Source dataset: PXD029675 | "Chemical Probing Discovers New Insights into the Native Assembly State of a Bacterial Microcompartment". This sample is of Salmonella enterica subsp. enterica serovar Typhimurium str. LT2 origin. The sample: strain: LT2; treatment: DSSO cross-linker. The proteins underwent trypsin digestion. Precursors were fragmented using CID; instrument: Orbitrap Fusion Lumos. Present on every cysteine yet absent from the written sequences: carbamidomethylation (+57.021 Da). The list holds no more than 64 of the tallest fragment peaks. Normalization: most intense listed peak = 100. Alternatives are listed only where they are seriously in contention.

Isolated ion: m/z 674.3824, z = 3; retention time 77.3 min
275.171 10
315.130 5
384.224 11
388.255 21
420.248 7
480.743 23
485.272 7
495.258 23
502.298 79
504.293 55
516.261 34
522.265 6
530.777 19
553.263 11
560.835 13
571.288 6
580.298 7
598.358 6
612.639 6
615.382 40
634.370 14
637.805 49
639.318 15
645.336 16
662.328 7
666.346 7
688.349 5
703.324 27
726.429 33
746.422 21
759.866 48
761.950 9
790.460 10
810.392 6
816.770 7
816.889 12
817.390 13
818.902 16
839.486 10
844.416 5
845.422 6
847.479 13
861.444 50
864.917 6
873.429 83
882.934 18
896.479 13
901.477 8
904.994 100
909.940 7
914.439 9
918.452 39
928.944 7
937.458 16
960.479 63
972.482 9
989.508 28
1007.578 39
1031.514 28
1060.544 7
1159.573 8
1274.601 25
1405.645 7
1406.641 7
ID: LVDNGAIAFIPAPFLHAVR
Confidence: 99%
Alternative assignments: none
Theoretical neutral mass: 2020.1258 Da
Mass error: -0.2 ppm
Intensity explained: 26%
Bond coverage: 9 of 18
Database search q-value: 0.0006
Precursor neutral mass: 2020.125 Da
Matched peaks:
420.248 → y7^2+
504.293 → y9^2+
553.263 → b6-NH3
560.835 → y10^2+
634.370 → y11^2+
666.346 → b7-NH3
726.429 → y13^2+
761.950 → y14^2+
790.460 → y15^2+
839.486 → y7
847.479 → y16^2+
896.479 → y17-NH3^2+
901.477 → b9
904.994 → y17^2+
1007.578 → y9
Further peaks fit a co-eluting peptide: ALAQGGFTDVAQDMLNIQK, 3+, precursor 674.01. Ions: y2 275.171, b4 384.224, y3 388.255, y4 502.298, y5 615.382, b7 645.336, y6 746.422, y7 861.444, b10 960.479, y8 989.508, b11 1031.514, y9 1060.544, b12 1159.573, b13 1274.601, b14 1405.645